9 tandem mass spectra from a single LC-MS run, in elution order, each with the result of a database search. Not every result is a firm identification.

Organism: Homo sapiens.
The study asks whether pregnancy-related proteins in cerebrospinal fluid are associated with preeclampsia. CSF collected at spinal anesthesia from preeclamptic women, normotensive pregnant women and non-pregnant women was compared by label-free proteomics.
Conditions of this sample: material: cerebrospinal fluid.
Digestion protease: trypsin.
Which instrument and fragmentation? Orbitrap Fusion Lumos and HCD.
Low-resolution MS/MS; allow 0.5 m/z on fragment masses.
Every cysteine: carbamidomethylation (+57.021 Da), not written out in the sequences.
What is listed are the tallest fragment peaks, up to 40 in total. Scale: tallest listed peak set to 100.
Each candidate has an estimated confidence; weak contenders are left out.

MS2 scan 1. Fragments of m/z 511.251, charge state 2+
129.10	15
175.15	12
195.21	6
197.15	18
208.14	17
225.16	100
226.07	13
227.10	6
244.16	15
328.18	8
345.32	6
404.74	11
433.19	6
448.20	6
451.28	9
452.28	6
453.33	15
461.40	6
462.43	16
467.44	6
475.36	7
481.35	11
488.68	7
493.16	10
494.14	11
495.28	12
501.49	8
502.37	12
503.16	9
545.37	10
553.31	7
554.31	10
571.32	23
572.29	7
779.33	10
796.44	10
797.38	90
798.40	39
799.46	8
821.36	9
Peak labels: [(129.10, "y_1-H2O"), (197.15, "a_2"), (225.16, "b_2"), (244.16, "y_2"), (328.18, "y_3-NH3"), (345.32, "y_3"), (433.19, "b_4-H2O"), (451.28, "b_4"), (502.37, "precursor-H2O++"), (553.31, "y_5-H2O"), (554.31, "y_5-NH3"), (571.32, "y_5"), (572.29, "y_5 13C"), (797.38, "y_7"), (798.40, "y_7 13C")]
Call: SHPEPQ[+0.9840]TPK
Est. probability: 95%
PTMs: deamidation on Q6 | Backbone bonds with an ion: 4 of 8 | Observed mass: 1020.487 Da | Order taken from the database: S1-H2, P3-E4, P5-Q6, P8-K9

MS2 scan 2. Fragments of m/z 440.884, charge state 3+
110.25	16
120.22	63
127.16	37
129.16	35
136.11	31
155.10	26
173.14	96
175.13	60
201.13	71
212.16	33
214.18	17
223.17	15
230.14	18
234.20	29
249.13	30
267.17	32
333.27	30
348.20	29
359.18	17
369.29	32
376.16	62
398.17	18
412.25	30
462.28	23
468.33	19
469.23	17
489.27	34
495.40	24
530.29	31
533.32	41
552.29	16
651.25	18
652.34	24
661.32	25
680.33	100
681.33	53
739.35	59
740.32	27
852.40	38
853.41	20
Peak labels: [(136.11, "immonium Y"), (175.13, "y_1"), (359.18, "y_3-NH3"), (376.16, "y_3"), (489.27, "y_4"), (495.40, "y_8++"), (530.29, "b_9++"), (651.25, "b_6-H2O"), (652.34, "y_5"), (739.35, "y_6"), (740.32, "y_6 13C"), (852.40, "y_7"), (853.41, "y_7 13C")]
Call: AMQ[+0.9840]HISYLNSR
Est. probability: 90%
PTMs: deamidation on Q3 | Backbone bonds with an ion: 8 of 10 | Observed mass: 1319.630 Da | Order taken from the database: A1-Q3

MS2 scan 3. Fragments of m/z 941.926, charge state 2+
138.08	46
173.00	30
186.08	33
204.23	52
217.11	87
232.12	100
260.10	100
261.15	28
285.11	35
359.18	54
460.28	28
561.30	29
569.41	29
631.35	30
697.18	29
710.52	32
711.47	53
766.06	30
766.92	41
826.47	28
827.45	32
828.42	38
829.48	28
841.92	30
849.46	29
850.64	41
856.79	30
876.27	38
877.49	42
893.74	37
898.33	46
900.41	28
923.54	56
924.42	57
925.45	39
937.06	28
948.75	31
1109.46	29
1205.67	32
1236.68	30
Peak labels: none
Call: not identified
Observed mass: 1881.837 Da

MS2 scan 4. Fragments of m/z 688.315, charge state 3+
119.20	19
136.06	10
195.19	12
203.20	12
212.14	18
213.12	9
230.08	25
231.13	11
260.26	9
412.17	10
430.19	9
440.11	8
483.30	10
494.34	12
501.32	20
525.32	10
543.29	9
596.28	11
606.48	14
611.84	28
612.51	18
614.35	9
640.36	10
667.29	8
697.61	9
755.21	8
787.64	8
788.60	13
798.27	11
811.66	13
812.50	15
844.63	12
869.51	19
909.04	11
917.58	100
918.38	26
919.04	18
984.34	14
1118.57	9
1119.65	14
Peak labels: [(212.14, "b_2-H2O"), (230.08, "b_2"), (260.26, "y_2"), (494.34, "y_4"), (640.36, "y_10++"), (755.21, "y_12++"), (917.58, "y_15++"), (1119.65, "y_9")]
Call: TQPNLDN[+0.9840]CPFHDQ[+0.9840]PHLK
Est. probability: 75%
Alternative assignments: TQPN[+0.9840]LDNCPFHDQ[+0.9840]PHLK - 20%
Observed mass: 2061.923 Da

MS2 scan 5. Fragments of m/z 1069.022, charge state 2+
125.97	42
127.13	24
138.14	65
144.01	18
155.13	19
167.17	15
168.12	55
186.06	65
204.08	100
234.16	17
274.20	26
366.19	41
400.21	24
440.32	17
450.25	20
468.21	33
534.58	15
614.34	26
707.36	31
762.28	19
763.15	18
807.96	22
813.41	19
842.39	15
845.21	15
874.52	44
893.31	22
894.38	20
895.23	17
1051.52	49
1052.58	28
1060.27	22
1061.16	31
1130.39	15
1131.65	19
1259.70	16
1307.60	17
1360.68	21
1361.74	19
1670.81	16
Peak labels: [(155.13, "b_2"), (234.16, "b_3-H2O"), (440.32, "a_5"), (450.25, "b_5-H2O"), (468.21, "b_5"), (614.34, "y_6"), (813.41, "y_8"), (1060.27, "precursor-H2O++"), (1130.39, "y_11"), (1259.70, "y_12"), (1307.60, "b_13-NH3"), (1360.68, "y_13"), (1361.74, "y_13 13C")]
Call: GPPSEPVLTQ[+0.9840]TSEQAPSSAPR
Est. probability: 85%
PTMs: deamidation on Q10 | Backbone bonds with an ion: 7 of 20 | Observed mass: 2136.029 Da | Order taken from the database: G1-P2, P3-E5, P6-L8, T11-E13, Q14-A15, P16-R21

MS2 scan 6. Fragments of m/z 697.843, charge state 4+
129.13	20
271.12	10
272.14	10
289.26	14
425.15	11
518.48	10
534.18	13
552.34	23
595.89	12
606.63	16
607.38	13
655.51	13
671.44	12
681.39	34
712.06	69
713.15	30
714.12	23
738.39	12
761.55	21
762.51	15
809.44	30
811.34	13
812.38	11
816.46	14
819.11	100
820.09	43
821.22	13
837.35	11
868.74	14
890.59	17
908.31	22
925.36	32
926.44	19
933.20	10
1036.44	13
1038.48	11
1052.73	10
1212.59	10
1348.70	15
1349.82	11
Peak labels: [(129.13, "y_1-H2O"), (271.12, "b_2-H2O"), (289.26, "b_2"), (534.18, "y_4-H2O"), (552.34, "y_4"), (606.63, "b_10++"), (655.51, "b_11++"), (712.06, "b_12++ or y_5"), (761.55, "b_13++"), (811.34, "y_6"), (819.11, "b_14++"), (868.74, "b_15++"), (908.31, "y_7-NH3"), (925.36, "y_7"), (926.44, "y_7 13C"), (1212.59, "b_10")]
Call: CKPVNTFVHEPLVDVQNVCFQ[+0.9840]EK
Est. probability: 85%
PTMs: deamidation on Q21 | Backbone bonds with an ion: 9 of 22 | Observed mass: 2787.343 Da | Order taken from the database: C1-K2, P3-E10, L12-V13, V18-C19, F20-K23

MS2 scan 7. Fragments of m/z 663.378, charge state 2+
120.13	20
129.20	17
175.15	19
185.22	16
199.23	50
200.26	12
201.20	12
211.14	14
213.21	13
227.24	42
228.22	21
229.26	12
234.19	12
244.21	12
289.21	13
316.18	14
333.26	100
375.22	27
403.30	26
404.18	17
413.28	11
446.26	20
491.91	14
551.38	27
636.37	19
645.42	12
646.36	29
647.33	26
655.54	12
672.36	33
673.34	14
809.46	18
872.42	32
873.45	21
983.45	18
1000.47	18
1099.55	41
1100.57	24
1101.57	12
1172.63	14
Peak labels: [(199.23, "a_2"), (227.24, "b_2"), (446.26, "y_3"), (491.91, "y_8-H2O++"), (636.37, "b_6-H2O"), (672.36, "y_5"), (673.34, "y_5 13C"), (872.42, "y_7"), (873.45, "y_7 13C"), (983.45, "y_8-NH3"), (1000.47, "y_8"), (1099.55, "y_9"), (1100.57, "y_9 13C")]
Call: IIVQAQ[+0.9840]PEWLK
Est. probability: 90%
PTMs: deamidation on Q6 | Backbone bonds with an ion: 5 of 10 | Observed mass: 1324.741 Da | Order taken from the database: A5-Q6, P7-E8, W9-K11

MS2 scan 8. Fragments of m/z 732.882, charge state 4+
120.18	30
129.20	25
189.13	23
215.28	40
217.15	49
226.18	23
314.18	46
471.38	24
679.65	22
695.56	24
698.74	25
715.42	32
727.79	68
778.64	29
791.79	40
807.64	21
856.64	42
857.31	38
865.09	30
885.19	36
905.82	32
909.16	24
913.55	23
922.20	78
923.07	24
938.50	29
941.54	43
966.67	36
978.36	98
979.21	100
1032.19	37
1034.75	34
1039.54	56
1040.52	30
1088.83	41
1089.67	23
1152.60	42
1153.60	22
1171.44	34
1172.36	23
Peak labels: none
Call: no confident match
Observed mass: 2927.499 Da

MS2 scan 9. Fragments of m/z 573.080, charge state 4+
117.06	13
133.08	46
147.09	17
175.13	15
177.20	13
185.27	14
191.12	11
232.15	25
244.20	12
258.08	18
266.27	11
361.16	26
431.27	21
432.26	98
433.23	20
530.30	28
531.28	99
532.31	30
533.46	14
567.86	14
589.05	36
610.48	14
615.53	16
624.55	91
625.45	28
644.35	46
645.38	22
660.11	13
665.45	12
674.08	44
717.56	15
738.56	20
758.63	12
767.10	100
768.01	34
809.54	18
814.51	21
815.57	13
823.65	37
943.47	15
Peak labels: [(175.13, "y_1"), (232.15, "y_2"), (266.27, "y_5++"), (361.16, "y_3"), (432.26, "y_4"), (433.23, "y_4 13C"), (531.28, "y_5"), (532.31, "y_5 13C"), (589.05, "b_11++"), (615.53, "b_12-H2O++"), (624.55, "b_12++"), (644.35, "y_6"), (645.38, "y_6 13C"), (674.08, "b_13++"), (738.56, "b_14++"), (767.10, "b_15++"), (814.51, "y_8"), (815.57, "y_8 13C"), (823.65, "b_16++"), (943.47, "y_9")]
Call: LDAHKVLSALQAVQ[+0.9840]GLLVAQ[+0.9840]GR
Est. probability: 80%
Alternative assignments: LDAHKVLSALQ[+0.9840]AVQGLLVAQ[+0.9840]GR - 10%
Observed mass: 2288.291 Da